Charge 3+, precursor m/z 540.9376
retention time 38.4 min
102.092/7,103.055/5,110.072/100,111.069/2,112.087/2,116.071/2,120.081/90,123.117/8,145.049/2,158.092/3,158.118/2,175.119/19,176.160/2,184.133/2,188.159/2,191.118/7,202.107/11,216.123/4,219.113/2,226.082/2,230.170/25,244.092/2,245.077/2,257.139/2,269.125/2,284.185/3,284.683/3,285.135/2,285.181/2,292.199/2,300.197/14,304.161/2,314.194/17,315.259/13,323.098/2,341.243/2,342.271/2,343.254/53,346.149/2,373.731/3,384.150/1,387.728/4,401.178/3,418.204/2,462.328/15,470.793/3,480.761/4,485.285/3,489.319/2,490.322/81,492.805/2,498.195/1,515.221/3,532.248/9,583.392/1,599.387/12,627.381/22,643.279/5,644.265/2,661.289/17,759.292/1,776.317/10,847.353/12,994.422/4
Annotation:
ion	m/z
y1 +R	175.12
y2 +E	304.16
y3 +N	418.20
y4 +N	532.25
y5 +E	661.29
y6 +D	776.32
y7 +A	847.35
y8 +F	994.42
b1 +[+229.1629]-L	343.25
b2 +F	490.32
b3 +H	627.38
b3^2	314.19
b4^2 +F	387.73
b6^2 +AD	480.76
y1-17	158.09
y3-17	401.18
y4-17	515.22
y5-18	643.28
y5-17	644.27
y6-17	759.29
a1	315.26
a2	462.33
a3	599.39
internal-FA-28	191.12
internal-FA	219.11
internal-EN-18	226.08
internal-EN	244.09
internal-DE	245.08
internal-FH-28	257.14
internal-FH	285.14
H immonium	110.07
R-17 immonium	112.09
F immonium	120.08
tag ion	230.17
Match: [+229.1629]-LFHFADENNER
Conf.: secure
Other contenders: none in contention
PTMs: a TMT 6/10/11-plex tag on the N-terminus | Explained intensity: 85% | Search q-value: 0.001 | Protein match: Translocating chain-associated membrane protein 2 (Tram2, Q924Z5) | Protein positions: 233-243 | Species: Mus musculus | Observed mass: 1619.791 Da | Residues the ladder does not order: none

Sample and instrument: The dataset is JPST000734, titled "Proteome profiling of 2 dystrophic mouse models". The sample originates from Mus musculus. Conditions of this sample: strain: C57BL/6 background; material: tibialis anterior muscle; health: mixed: healthy and Duchenne muscular dystrophy models; multiplexed genotypes: wild type, mdx, mdx52 (3 mice each); fraction: IEF fraction 64. Protease for the digest: trypsin. Precursors were fragmented using HCD; instrument: Q Exactive.